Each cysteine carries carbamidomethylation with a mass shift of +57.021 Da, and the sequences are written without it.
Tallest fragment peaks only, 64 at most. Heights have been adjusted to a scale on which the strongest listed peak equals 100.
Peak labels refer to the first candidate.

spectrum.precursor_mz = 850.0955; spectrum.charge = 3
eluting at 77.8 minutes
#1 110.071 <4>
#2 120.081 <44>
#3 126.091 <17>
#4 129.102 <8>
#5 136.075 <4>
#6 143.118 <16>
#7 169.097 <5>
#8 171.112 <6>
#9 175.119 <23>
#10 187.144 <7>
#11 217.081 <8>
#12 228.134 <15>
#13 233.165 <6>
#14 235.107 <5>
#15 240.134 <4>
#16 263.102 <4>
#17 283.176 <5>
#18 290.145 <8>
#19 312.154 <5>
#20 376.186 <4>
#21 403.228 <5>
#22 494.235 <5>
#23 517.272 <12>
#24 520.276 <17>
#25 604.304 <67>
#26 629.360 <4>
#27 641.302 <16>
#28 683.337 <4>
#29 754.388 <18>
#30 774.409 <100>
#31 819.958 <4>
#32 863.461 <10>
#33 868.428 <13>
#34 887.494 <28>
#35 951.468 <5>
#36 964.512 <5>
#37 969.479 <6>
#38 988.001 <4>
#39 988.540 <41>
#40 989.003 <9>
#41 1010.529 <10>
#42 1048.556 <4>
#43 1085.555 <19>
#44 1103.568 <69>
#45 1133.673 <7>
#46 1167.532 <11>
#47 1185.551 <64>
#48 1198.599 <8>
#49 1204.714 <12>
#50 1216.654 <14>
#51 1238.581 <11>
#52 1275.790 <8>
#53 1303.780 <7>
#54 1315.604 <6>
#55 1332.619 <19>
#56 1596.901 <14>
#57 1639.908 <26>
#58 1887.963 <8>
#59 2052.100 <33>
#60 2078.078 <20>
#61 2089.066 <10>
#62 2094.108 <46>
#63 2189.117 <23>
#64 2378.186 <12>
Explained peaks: {"y(1)": 175.119, "y(2)": 290.145, "y(3)": 403.228, "y(4)": 517.272, "y(5)": 604.304, "y(6)": 774.409, "y(7)": 887.494, "y(8)": 988.540, "y(9)": 1103.568, "y(10)": 1216.654, "b(2)": 228.134, "b(4)": 494.235, "b(5)": 641.302, "b(6)": 754.388, "b(7)": 868.428, "b(8)": 969.479, "b(10)": 1185.551, "b(11)": 1332.619, "y(9)-H2O": 1085.555, "b(8)-H2O": 951.468, "b(10)-H2O": 1167.532, "b(11)-NH3": 1315.604, "int. TD": 217.081, "int. DF-CO": 235.107, "int. DF": 263.102, "int. DFL": 376.186, "Imm-H": 110.071, "Imm-F": 120.081, "Imm-K(ac)-NH3": 126.091, "Imm-K(ac)": 143.118}
Ranked matches:
1) LNEHFLNTTDFLDTIK(+42.01)SNLDR (almost certain)
PTMs: acetylation on K16 | Molecular formula: C112H174N30O38 | Monoisotopic mass: 2547.2605 Da | Share of listed intensity explained: 64% | Cleavages seen: 17 of 20 | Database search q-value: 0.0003 | From protein: Isocitrate dehydrogenase [NADP], mitochondrial (Idh2, P54071) | Position in protein: 427-447 | Residues the ladder does not order: L1-N2, E3-H4, T9-D10

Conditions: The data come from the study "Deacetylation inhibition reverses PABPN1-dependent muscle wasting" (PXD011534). Sample origin: Mus musculus. Sample conditions: genotype: PABPN1 knockdown (shRNA); extract: acetyl-lysine peptide enrichment. The protein sample was treated with trypsin for digestion. The instrument was Q Exactive.